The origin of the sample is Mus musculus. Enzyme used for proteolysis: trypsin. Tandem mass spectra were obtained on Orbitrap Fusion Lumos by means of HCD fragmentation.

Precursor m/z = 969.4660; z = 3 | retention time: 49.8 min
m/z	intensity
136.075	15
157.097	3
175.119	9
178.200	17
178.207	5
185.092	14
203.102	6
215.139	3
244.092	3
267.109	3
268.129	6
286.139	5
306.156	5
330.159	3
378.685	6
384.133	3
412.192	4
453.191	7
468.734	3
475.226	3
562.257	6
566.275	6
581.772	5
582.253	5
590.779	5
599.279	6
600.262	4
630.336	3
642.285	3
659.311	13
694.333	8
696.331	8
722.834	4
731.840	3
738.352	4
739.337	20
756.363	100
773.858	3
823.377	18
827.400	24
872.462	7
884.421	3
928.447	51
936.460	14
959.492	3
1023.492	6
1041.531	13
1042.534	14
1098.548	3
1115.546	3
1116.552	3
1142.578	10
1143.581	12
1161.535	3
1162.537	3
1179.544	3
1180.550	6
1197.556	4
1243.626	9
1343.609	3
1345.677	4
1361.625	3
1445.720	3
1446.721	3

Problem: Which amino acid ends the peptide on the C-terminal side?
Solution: Arginine, written R.

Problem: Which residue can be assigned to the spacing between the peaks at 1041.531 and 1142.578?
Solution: That is a gap of 101.047, so it matches threonine (T) (residue mass 101.048).

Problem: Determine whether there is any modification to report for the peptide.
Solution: Yes, the following: oxidation on M4.

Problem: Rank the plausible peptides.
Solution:
* PAHM(+15.99)LQEISSSYTTTTTITAPPSGNER (prob. 98%)

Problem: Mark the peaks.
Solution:
- 756.363: y7
- 928.447: y9
- 827.400: y8
- 739.337: y7-NH3
- 823.377: b7
- 136.075: immonium Y
- 936.460: b8
- 185.092: int PS
- 1042.534: y10 M+1
- 1041.531: y10
- 659.311: y6
- 1143.581: y11 M+1
- 1142.578: y11
- 175.119: y1
- 1243.626: y12
- 694.333: b6
- 453.191: b4
- 872.462: b8-CH4SO
- 599.279: b11^2
- 566.275: b5
- 203.102: int TT
- 378.685: y7^2
- 562.257: y5
- 1023.492: b9
- 306.156: b3
- 582.253: int PPSGNE
- 738.352: y7-H2O
- 1197.556: b11
- 412.192: b7^2
- 330.159: y6^2
- 468.734: b8^2
- 1446.721: y14 M+1
- 215.139: int TI
- 642.285: y6-NH3
- 1162.537: y22-NH3^2
- 1179.544: b11-H2O
- 1115.546: b21-H2O^2
- 244.092: int NE
- 630.336: b6-CH4SO
- 1445.720: y14
- 157.097: int PS-CO
- 959.492: b9-CH4SO
- 475.226: y4

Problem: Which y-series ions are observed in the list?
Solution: y1, y4, y5, y6, y7, y8, y9, y10, y11, y12 and y14.

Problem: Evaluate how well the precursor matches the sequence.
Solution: With a calculated m/z of 969.4661, the error comes to -0.1 ppm.

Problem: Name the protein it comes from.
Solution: Acyl-CoA desaturase 1 (Scd1, P13516), residues 2 to 28.

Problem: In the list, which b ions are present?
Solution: b3, b4, b5, b6, b7, b8, b9 and b11.